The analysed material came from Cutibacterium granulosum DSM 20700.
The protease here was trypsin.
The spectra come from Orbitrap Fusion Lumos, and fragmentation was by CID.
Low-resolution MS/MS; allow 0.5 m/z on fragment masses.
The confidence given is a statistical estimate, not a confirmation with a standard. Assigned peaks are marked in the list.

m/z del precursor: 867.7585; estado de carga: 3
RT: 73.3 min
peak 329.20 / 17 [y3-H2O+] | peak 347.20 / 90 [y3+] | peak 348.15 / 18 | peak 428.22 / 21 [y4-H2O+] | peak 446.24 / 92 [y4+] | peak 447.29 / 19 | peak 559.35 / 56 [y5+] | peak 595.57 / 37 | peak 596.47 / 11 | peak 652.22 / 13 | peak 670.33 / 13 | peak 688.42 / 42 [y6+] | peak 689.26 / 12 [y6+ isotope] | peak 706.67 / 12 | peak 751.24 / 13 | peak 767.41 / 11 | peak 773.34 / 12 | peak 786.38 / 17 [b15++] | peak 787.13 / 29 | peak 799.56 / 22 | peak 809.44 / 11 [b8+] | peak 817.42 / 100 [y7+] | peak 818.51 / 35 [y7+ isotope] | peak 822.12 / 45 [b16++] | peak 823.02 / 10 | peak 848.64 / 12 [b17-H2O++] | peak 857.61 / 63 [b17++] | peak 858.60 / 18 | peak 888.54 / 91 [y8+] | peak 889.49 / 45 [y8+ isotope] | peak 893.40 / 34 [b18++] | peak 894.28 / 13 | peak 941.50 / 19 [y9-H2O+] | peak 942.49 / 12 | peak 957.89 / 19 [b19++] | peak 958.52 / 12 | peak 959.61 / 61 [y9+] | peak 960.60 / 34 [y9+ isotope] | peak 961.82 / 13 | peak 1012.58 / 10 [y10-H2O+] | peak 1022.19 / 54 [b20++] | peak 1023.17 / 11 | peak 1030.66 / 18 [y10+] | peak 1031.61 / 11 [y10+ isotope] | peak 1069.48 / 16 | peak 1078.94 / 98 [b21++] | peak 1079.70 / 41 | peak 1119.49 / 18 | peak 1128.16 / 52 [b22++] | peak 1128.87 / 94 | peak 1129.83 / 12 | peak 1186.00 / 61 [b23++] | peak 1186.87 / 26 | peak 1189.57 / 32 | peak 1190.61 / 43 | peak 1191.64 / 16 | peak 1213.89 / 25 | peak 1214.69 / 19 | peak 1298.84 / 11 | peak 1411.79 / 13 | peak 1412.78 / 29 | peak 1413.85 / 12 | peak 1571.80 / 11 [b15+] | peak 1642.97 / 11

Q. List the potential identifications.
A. AVYLSGAFKEFGDDAAAAEELVDGR (prob. 0.99)